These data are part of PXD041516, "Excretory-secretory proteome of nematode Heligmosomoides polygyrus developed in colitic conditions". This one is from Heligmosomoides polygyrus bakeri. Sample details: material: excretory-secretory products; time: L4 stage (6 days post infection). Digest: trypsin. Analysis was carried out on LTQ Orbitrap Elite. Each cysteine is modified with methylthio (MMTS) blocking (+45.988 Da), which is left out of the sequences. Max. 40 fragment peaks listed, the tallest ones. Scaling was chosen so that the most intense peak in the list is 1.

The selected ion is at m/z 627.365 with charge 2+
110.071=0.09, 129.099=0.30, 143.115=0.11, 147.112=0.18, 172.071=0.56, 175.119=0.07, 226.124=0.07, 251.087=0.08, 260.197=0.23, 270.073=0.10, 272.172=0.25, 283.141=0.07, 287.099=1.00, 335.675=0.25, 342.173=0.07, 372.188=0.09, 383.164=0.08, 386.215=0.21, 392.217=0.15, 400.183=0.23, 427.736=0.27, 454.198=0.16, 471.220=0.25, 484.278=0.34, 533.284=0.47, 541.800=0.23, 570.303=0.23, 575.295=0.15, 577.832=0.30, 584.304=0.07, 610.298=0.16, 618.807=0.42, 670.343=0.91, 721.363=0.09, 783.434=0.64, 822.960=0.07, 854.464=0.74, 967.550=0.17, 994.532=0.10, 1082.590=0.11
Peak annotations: 147.11 [y1 +K], 260.20 [y2 +L], 577.83 [y11^2], 342.17 [b4], 994.53 [b10], 143.12 [a2]
Candidate: VAGNKPNLAELK - weak, 60%
Precursor neutral mass: 1252.715 Da